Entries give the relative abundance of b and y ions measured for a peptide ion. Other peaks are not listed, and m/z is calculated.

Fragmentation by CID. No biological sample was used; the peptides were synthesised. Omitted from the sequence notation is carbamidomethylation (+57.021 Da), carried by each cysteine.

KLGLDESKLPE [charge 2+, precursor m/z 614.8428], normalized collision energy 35
242.186,20 = b2 / 245.113,789 = y2 / 358.197,130 = y3 / 412.292,20 = b4 / 486.292,30 = y4 / 492.790,40 = b9++ / 527.319,170 = b5 / 541.316,180 = b10++ / 550.795,30 = y10++ / 573.324,70 = y5 /
656.361,40 = b6 / 702.367,60 = y6 / 743.393,80 = b7 / 817.394,50 = y7 / 871.488,260 = b8 / 984.572,999 = b9 / 987.499,110 = y9 / 1100.583,100 = y10

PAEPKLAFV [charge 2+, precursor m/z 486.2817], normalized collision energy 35
169.097,160 = b2 / 265.155,120 = y2 / 298.140,360 = b3 / 318.689,20 = b6++ / 336.192,30 = y3 / 354.208,30 = b7++ / 427.742,999 = b8++ / 449.276,30 = y4 / 523.287,30 = b5 / 577.371,10 = y5 /
636.372,60 = b6 / 674.424,509 = y6 / 707.409,180 = b7 / 803.466,260 = y7 / 854.477,669 = b8 / 874.503,100 = y8

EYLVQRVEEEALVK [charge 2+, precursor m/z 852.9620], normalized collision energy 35
246.181,67 = y2 / 293.113,81 = b2 / 359.265,108 = y3 / 406.197,95 = b3 / 430.302,270 = y4 / 444.751,13 = b7++ / 458.753,13 = y8++ / 505.266,67 = b4 / 509.272,27 = b8++ / 536.803,27 = y9++ /
559.345,297 = y5 / 573.793,122 = b9++ / 600.833,54 = y10++ / 633.324,54 = b5 / 638.314,688 = b10++ / 650.367,81 = y11++ / 673.833,810 = b11++ / 688.388,257 = y6 / 706.909,108 = y12++ / 730.375,135 = b12++ /
779.909,81 = b13++ / 788.441,837 = y13++ / 789.425,257 = b6 / 817.430,162 = y7 / 888.494,257 = b7 / 916.499,122 = y8 / 1017.536,554 = b8 / 1072.600,81 = y9 / 1146.579,540 = b9 / 1200.658,81 = y10 /
1275.622,567 = b10 / 1299.727,54 = y11 / 1346.659,688 = b11 / 1412.811,27 = y12 / 1459.743,999 = b12 / 1558.811,729 = b13 / 1575.874,13 = y13

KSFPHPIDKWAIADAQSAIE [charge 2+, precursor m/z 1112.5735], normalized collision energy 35
597.314,60 = b5 / 618.309,30 = y6 / 618.830,10 = b10++ / 694.367,10 = b6 / 710.890,20 = b12++ / 746.409,20 = b13++ / 804.373,50 = y8 / 807.451,40 = b7 / 839.441,30 = b15++ / 882.949,40 = y16++ /
903.470,180 = b16++ / 917.457,30 = y9 / 922.478,210 = b8 / 931.476,50 = y17++ / 946.986,120 = b17++ / 982.505,420 = b18++ / 988.495,20 = y10 / 1005.010,50 = y18++ / 1039.047,999 = b19++ / 1048.526,160 = y19++ /
1050.573,60 = b9 / 1174.574,10 = y11 / 1236.652,50 = b10 / 1302.669,120 = y12 / 1307.690,60 = b11 / 1417.696,20 = y13 / 1420.774,160 = b12 / 1491.811,100 = b13 / 1530.780,10 = y14 / 1606.838,170 = b14 /
1627.833,60 = y15 / 1677.875,30 = b15 / 1861.944,20 = y17

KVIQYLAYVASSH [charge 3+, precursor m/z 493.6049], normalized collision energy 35
156.077,50 = y1 / 201.093,10 = y4++ / 235.160,60 = b4++ / 243.109,70 = y2 / 250.627,110 = y5++ / 316.692,10 = b5++ / 330.141,380 = y3 / 332.158,320 = y6++ / 341.255,50 = b3 / 367.677,60 = y7++ /
373.234,170 = b6++ / 401.178,999 = y4 / 408.753,460 = b7++ / 424.219,10 = y8++ / 469.313,90 = b4 / 500.246,220 = y5 / 505.751,30 = y9++ / 539.818,909 = b9++ / 569.780,40 = y10++ / 575.337,480 = b10++ /
618.853,140 = b11++ / 626.322,30 = y11++ / 632.377,170 = b5 / 662.369,30 = b12++ / 663.310,350 = y6 / 675.856,10 = y12++ / 734.347,150 = y7 / 745.461,110 = b6 / 816.498,310 = b7 / 979.561,200 = b8

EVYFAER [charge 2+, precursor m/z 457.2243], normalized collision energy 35
175.119,60 = y1 / 229.118,70 = b2 / 304.162,490 = y2 / 343.169,440 = y5++ / 375.199,999 = y3 / 392.182,30 = b3 / 522.267,539 = y4 / 539.250,10 = b4 / 685.330,320 = y5

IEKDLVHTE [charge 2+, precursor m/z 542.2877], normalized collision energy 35
243.134,475 = b2 / 249.108,337 = y2 / 299.663,62 = y5++ / 357.177,87 = y6++ / 371.229,50 = b3 / 386.167,312 = y3 / 418.237,25 = b7++ / 421.224,986 = y7++ / 468.761,712 = b8++ / 485.235,662 = y4 /
486.256,350 = b4 / 598.320,250 = y5 / 599.340,162 = b5 / 698.408,337 = b6 / 713.346,624 = y6 / 835.467,587 = b7 / 841.441,999 = y7 / 970.484,75 = y8

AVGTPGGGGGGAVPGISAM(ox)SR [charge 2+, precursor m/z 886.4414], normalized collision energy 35
329.182,10 = b4 / 409.186,10 = y3 / 480.223,20 = y4 / 567.255,110 = y5 / 680.340,10 = y6 / 711.342,20 = b10 / 722.354,719 = y17++ / 737.361,30 = y7 / 768.363,20 = b11 / 772.878,60 = y18++ /
801.389,90 = y19++ / 834.414,999 = y8 / 839.401,40 = b12 / 850.923,20 = y20++ / 933.482,100 = y9 / 938.469,340 = b13 / 1004.519,20 = y10 / 1035.522,10 = b14 / 1061.541,40 = y11 / 1118.562,40 = y12 /
1175.584,30 = y13 / 1205.627,90 = b16 / 1232.605,20 = y14 / 1289.627,10 = y15 / 1346.648,10 = y16 / 1443.701,120 = y17

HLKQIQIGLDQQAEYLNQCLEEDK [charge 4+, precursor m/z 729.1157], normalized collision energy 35
262.140,72 = y2 / 287.848,14 = b7+++ / 310.698,29 = b5++ / 374.727,43 = b6++ / 379.245,14 = b3 / 382.893,14 = b10+++ / 391.182,145 = y3 / 397.173,58 = y6++ / 425.579,87 = b11+++ / 431.269,101 = b7++ /
459.780,43 = b8++ / 461.203,29 = y7++ / 468.265,145 = b12+++ / 491.944,232 = b13+++ / 507.304,43 = b4 / 516.322,87 = b9++ / 518.224,130 = y8++ / 520.225,246 = y4 / 534.958,246 = b14+++ / 573.835,159 = b10++ /
574.766,145 = y9++ / 589.313,333 = b15+++ / 620.388,87 = b5 / 627.007,420 = b16+++ / 633.309,159 = y5 / 637.864,145 = b11++ / 656.298,246 = y10++ / 665.022,87 = b17+++ / 701.894,507 = b12++ / 707.708,854 = b18+++ /
720.819,232 = y11++ / 737.412,130 = b13++ / 748.446,72 = b6 / 756.338,101 = y12++ / 761.051,275 = b19+++ / 793.340,376 = y6 / 798.746,246 = b20+++ / 801.934,999 = b14++ / 820.367,87 = y13++ / 841.760,304 = b21+++ /
861.531,101 = b7 / 883.465,927 = b15++ / 884.396,492 = y14++ / 888.438,87 = y22+++ / 918.552,101 = b8 / 921.398,145 = y7 / 923.117,275 = b23+++ / 926.132,101 = y23+++ / 940.007,391 = b16++ / 941.910,87 = y15++ /
997.029,87 = b17++ / 998.452,58 = y16++ / 1026.963,29 = y17++ / 1031.636,14 = b9 / 1035.441,348 = y8 / 1061.058,72 = b18++ / 1083.505,29 = y18++ / 1141.073,43 = b19++ / 1146.663,29 = b10 / 1147.534,29 = y19++ /
1148.525,101 = y9 / 1197.615,58 = b20++ / 1262.137,14 = b21++ / 1311.589,72 = y10 / 1440.631,29 = y11

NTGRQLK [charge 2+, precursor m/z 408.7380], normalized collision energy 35
147.113,119 = y1 / 215.114,12 = b4++ / 216.098,36 = b2 / 260.197,36 = y2 / 272.682,12 = y4++ / 273.119,48 = b3 / 279.143,24 = b5++ / 301.193,24 = y5++ / 335.685,48 = b6++ / 351.716,999 = y6++ /
388.255,24 = y3 / 429.220,24 = b4 / 544.357,24 = y4 / 557.279,83 = b5 / 601.378,190 = y5 / 670.363,309 = b6 / 702.426,36 = y6

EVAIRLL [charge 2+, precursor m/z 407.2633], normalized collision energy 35
132.102,90 = y1 / 229.118,60 = b2 / 245.186,90 = y2 / 257.689,30 = y4++ / 293.208,120 = y5++ / 300.155,20 = b3 / 341.716,30 = b6++ / 342.742,40 = y6++ / 401.287,999 = y3 / 514.371,130 = y4 /
585.408,210 = y5 / 682.425,20 = b6